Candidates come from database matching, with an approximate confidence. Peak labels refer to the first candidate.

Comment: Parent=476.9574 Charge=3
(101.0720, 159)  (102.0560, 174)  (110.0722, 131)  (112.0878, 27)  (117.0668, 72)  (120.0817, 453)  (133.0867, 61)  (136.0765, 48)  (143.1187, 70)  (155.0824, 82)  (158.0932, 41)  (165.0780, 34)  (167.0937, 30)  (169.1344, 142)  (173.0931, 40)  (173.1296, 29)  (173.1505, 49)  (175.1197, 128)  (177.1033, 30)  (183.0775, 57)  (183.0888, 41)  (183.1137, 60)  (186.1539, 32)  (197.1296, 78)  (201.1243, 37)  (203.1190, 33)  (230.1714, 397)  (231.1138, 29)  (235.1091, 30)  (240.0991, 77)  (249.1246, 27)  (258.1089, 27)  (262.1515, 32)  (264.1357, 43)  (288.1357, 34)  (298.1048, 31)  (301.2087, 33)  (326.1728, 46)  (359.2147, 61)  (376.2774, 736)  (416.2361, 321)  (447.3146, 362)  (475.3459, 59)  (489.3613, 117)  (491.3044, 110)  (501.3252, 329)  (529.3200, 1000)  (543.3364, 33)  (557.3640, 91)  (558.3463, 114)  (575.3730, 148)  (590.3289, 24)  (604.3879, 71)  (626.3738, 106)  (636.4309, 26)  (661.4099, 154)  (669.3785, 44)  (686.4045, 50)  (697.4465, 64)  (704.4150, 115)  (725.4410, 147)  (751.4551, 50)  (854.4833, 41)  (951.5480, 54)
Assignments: y1 +K[+229.1629] at 376.2774 | y2 +A at 447.3146 | y3 +Q at 575.3730 | y4 +E at 704.4150 | b1 +[+229.1629]-E at 359.2147 | b2 +G at 416.2361 | b3 +I at 529.3200 | b4 +P at 626.3738 | b5 +V at 725.4410 | b6 +E at 854.4833 | y3-H2O at 557.3640 | y3-NH3 at 558.3463 | y4-H2O at 686.4045 | a3 at 501.3252 | a5 at 697.4465 | int(PV-CO) at 169.1344 | int(PV) at 197.1296 | int(EQ-H2O) at 240.0991 | int(EQ) at 258.1089 | int(PVE) at 326.1728 | Q immonium at 101.0720 | E immonium at 102.0560 | tag ion at 230.1714
Ranked matches:
1. [+229.1629]-EGIPVEQAK[+229.1629] - 90%
Matched intensity: 65%; Backbone bonds with an ion: 8 of 8; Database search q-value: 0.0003; From protein: D-beta-hydroxybutyrate dehydrogenase (hbdH1, Q9X6U2); Observed mass: 1427.850 Da; Residues whose order the peaks leave open: none

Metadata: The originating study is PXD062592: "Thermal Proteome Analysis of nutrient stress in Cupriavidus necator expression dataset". Source organism: Cupriavidus necator H16. Experimental condition: strain: H16; material: cells. Proteins were digested with trypsin. What were the spectra measured on? Q Exactive. Fragment m/z values are singly charged equivalents where a charge could be assigned, and as recorded otherwise.